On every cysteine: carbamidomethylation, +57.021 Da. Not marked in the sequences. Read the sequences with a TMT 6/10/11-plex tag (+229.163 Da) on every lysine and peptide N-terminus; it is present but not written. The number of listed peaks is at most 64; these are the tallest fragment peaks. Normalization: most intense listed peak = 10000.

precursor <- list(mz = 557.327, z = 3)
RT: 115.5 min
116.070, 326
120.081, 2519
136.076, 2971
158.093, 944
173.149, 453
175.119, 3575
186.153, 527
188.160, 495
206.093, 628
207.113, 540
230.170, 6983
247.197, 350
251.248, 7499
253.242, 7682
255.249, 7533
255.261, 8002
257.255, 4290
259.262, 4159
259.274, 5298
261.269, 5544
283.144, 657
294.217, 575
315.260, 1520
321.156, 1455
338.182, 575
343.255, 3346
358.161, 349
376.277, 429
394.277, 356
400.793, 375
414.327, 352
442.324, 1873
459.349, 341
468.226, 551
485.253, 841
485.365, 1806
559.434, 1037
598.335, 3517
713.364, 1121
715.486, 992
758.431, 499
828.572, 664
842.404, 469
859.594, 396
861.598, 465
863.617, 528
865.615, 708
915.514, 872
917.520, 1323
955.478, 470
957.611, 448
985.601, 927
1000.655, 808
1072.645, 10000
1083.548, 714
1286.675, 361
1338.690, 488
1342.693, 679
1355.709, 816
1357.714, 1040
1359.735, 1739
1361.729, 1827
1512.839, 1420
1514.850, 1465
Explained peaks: y1 +R at 175.119; y2 +Y at 338.182; y3 +F at 485.253; y4 +I at 598.335; y5 +D at 713.364; y6 +E at 842.404; y8 +QL at 1083.548; b1++ +K at 294.217; b2 +Q at 715.486; b3 +L at 828.572; b4 +E at 957.611; b5 +D at 1072.645; y1-NH3 at 158.093; y2-NH3 at 321.156; y3-NH3 at 468.226; a1 at 559.434; internal LED at 358.161; immonium F at 120.081; immonium Y at 136.076; intact tag at 230.170
Candidates: {"KQLEDIFYR": "confident, 99%"}
Mods: only the fixed ones | Bonds covered: 8 of 8 | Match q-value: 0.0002 | Precursor neutral mass: 1668.959 Da

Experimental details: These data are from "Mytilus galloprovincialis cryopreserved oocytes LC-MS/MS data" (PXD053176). Sample organism: Mytilus galloprovincialis. The sample: material: oocytes; multiplexed conditions: seawater control, DMSO 1.5 M, ethylene glycol 1.5 M, each cryoprotectant with flash freezing or monitored slow freezing; fraction: 6. Digestion protease: trypsin. Spectra were acquired on LTQ Orbitrap Elite.